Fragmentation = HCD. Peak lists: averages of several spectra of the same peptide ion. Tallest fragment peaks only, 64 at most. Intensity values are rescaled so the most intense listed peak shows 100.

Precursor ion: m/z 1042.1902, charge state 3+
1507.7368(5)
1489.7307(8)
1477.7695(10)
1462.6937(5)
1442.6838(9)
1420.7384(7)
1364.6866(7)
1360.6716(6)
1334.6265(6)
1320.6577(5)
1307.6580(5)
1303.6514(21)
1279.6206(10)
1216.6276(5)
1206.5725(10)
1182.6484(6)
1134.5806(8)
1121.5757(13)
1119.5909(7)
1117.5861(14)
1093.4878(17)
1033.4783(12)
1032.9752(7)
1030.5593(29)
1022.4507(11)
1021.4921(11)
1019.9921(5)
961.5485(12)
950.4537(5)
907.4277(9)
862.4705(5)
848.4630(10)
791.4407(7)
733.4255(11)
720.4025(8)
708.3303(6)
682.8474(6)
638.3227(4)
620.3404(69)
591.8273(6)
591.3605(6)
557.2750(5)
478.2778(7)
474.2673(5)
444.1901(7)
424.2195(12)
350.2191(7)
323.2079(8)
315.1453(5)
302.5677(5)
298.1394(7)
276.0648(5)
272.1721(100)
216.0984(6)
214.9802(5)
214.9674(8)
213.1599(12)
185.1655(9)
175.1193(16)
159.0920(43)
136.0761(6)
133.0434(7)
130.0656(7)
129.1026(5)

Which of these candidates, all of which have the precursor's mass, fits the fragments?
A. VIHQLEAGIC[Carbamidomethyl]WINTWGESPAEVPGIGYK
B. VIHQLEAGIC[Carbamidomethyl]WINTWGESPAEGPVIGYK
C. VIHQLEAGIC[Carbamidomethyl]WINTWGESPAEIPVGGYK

The peptide is VIHQLEAGIC[Carbamidomethyl]WINTWGESPAEIPVGGYK (C). b and y ions matched in the spectrum: 17 for A, 17 for B and 19 for C.

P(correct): 0.99
Peak annotations: 424.2195 (y4), 620.3404 (y6), 733.4255 (y7), 862.4705 (y8), 1030.5593 (y10), 1117.5861 (y11), 1303.6514 (y13), 1489.7307 (y14), 213.1599 (b2), 350.2191 (b3), 478.2778 (b4), 591.3605 (b5), 720.4025 (b6), 791.4407 (b7), 848.4630 (b8), 961.5485 (b9), 1121.5757 (b10), 1307.6580 (b11), 1420.7384 (b12), 129.1026 (y1-H2O), 185.1655 (a2), 216.0984 (int NT), 298.1394 (int PAE), 133.0434 (immonium C(cam)), 136.0761 (immonium Y), 159.0920 (immonium W)